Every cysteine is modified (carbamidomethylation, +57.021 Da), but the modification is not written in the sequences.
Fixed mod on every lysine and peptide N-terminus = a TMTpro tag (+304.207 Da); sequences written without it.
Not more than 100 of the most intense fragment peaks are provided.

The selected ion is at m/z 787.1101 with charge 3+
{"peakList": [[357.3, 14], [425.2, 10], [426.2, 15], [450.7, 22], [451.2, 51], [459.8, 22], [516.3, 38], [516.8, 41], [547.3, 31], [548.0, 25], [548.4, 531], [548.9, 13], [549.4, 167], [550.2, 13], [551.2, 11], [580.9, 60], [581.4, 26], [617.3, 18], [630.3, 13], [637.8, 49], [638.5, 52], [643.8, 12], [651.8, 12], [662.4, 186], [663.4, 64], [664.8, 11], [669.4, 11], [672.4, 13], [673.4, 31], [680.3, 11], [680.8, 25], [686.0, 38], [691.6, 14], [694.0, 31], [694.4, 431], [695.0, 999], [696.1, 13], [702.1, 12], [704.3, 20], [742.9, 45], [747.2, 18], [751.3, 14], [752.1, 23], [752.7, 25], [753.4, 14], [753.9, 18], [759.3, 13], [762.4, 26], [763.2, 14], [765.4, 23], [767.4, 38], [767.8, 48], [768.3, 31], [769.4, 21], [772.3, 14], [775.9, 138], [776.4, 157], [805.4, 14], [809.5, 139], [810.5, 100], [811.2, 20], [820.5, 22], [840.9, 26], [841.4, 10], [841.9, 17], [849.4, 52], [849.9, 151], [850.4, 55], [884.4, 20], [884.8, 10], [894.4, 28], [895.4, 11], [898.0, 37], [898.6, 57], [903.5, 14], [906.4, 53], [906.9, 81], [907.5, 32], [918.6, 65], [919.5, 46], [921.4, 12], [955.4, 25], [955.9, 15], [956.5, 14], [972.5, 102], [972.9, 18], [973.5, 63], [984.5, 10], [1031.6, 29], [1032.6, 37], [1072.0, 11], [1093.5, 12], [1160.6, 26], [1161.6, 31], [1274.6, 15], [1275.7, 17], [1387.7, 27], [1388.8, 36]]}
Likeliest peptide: EAAQTLLENLYFNPK
How sure: near certain, 99%
Runners-up: none in contention
PTMs: only the fixed ones
Molecular formula: C96[13C]14H173N21[15N]4O31
Calculated monoisotopic mass: 2358.3080 Da
Precursor mass error: +0.2 ppm
Assignments: 451.2 = y_1, 516.3 = b_7++, 548.4 = y_2, 580.9 = b_8++, 637.8 = b_9++, 662.4 = y_3, 663.4 = y_3 M+1, 694.4 = b_10++, 775.9 = b_11++, 809.5 = y_4, 849.9 = b_12++, 906.9 = b_13++, 918.6 = b_6, 919.5 = b_6 M+1, 972.5 = y_5, 1031.6 = b_7, 1160.6 = b_8

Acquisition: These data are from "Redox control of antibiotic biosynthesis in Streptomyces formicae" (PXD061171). Material from Streptomyces formicae was analysed. Conditions of this sample: material: whole-cell biomass; medium: SFM agar; time: 5 days growth. Protein cleavage by trypsin. Peptides were fragmented with CID and the spectra were recorded on Orbitrap Eclipse. Fragment tolerance: 0.5 m/z.